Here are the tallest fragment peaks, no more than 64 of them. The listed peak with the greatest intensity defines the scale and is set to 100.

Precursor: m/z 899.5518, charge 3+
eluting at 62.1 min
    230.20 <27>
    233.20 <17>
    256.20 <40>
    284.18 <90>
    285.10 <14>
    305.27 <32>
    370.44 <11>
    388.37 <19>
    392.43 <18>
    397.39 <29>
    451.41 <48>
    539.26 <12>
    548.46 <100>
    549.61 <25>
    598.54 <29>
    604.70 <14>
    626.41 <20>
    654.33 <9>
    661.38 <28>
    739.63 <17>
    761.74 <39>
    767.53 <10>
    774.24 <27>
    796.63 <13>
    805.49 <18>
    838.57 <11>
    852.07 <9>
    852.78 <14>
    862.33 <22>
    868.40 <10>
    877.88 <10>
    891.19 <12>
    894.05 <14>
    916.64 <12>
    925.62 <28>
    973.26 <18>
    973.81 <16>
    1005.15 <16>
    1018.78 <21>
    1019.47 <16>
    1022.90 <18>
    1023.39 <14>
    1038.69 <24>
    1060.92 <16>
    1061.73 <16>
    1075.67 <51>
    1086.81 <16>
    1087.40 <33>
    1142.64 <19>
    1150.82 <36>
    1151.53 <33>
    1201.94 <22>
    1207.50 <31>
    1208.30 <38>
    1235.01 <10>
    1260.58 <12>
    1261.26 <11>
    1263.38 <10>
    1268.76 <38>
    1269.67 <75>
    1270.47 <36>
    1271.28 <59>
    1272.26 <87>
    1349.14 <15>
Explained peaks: {"548.46": "y2", "284.18": "b3", "451.41": "y1", "256.20": "a3", "1150.82": "y14^2 or b10", "1207.50": "y15^2", "397.39": "b4", "661.38": "y3 or y6^2", "774.24": "y8^2", "549.61": "y2 13C", "862.33": "y17^3", "1018.78": "b15^2", "805.49": "y15^3", "973.26": "y11^2", "1022.90": "y12^2", "1086.81": "y13^2", "604.70": "y5^2", "916.64": "y10^2", "838.57": "y16^3", "852.07": "y9^2"}
First choice: (ac)-AAVLQQVLERPELNK(tmtpro)LPK(tmtpro) (99%)
Modifications: acetylation on the N-terminus, a TMTpro tag on K15 and a TMTpro tag on K18
Mass error: +3.3 ppm
Matched intensity: 37%
Cleavages seen: 14 of 17
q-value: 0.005
Stretches of unproven order: P11-L13, N14-K15

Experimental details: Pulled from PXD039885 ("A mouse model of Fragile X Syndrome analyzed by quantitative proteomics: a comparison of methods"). Source organism: Mus musculus. Sample details: material: cerebellum; tmt mix: wild type and Fmr1 knockout. Peptides were generated by digestion with trypsin. Instrument: Orbitrap Eclipse (fragmentation by HCD). Low-resolution MS/MS; allow 0.5 m/z on fragment masses.